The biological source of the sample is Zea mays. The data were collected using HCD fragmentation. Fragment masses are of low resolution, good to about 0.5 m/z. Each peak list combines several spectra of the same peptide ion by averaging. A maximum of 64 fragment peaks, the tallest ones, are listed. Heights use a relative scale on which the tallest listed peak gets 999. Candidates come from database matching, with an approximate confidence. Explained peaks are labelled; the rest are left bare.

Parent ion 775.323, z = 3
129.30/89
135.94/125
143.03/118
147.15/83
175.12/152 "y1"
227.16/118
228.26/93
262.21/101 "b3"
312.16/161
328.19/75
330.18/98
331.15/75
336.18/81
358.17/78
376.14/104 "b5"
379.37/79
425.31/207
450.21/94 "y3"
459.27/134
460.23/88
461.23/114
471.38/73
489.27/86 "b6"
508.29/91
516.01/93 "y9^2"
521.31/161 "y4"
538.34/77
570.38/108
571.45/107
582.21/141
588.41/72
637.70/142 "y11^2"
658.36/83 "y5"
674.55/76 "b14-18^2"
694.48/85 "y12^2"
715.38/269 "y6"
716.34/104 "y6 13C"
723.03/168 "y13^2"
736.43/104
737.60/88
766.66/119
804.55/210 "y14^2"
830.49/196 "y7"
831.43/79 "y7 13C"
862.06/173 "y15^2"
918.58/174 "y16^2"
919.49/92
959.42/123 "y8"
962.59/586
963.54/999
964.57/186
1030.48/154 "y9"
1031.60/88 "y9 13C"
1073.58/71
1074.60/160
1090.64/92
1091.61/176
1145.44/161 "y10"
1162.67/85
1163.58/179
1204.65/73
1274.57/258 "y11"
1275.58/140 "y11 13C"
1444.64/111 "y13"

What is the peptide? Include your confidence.
GGM[+15.9949]GGILDYGIEDAEDGHAC[+57.0215]DR 99%

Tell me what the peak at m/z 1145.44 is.
The annotation at m/z 1145.44 is y10, which stands for the last 10 residues (DAEDGHACDR), charge 1+.

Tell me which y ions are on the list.
y1, y3, y4, y5, y6, y7, y8, y9, y10, y11, y12, y13, y14, y15 and y16.

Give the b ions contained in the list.
b3, b5 and b6.